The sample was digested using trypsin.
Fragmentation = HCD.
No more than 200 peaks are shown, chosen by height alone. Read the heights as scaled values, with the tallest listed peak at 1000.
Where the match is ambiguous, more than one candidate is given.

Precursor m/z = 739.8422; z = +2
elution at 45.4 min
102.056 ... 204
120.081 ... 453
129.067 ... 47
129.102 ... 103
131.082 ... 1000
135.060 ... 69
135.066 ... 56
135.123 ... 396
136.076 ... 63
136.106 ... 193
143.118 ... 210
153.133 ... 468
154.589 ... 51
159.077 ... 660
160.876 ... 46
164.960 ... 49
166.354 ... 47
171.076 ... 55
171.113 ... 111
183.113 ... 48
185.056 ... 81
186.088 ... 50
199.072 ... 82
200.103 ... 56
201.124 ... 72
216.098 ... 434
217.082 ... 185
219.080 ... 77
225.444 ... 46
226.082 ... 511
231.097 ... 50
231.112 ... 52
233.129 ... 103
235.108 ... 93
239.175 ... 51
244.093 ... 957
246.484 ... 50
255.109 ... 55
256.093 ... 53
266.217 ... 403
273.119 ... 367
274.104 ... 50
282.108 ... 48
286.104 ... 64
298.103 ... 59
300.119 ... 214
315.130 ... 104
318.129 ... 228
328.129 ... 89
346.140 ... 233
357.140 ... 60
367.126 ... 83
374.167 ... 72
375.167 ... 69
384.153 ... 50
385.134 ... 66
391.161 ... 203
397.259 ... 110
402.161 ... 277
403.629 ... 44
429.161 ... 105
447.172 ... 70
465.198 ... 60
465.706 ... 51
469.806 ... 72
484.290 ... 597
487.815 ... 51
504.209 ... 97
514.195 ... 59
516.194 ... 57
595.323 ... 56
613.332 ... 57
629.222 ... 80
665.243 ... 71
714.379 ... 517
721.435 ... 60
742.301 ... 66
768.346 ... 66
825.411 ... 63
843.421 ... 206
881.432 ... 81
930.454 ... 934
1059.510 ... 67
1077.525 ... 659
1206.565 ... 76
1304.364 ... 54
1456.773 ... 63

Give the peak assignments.
imm. E	102.056
imm. F	120.081
a2	131.082
y1-H2O	135.123
y1-NH3	136.106
y1	153.133
b2	159.077
int AN	186.088
int SE-H2O	199.072
int NE-CO	216.098
int SE	217.082
int SM	219.080
int NE-H2O	226.082
int ET	231.097
int FS	235.108
int NE	244.093
b3-H2O	255.109
b3-NH3	256.093
y2	266.217
b3	273.119
int SET-H2O	300.119
int ANE	315.130
int SET	318.129
a4	374.167
b4-H2O	384.153
b4-NH3	385.134
int NEF	391.161
y3	397.259
b4	402.161
int SETE	447.172
int FSET	465.198
y4	484.290
y5-H2O	595.323
y5	613.332
y6	714.379
y7-H2O	825.411
y7	843.421
y8	930.454
y9-H2O	1059.510
y9	1077.525
y10	1206.565

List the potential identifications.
{"SANEFSETESMLK(+6.02)": "firm, 99%"}

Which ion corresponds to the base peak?
The peak at m/z 131.082 is a2: the first 2 residues (SA), charge 1+, minus CO.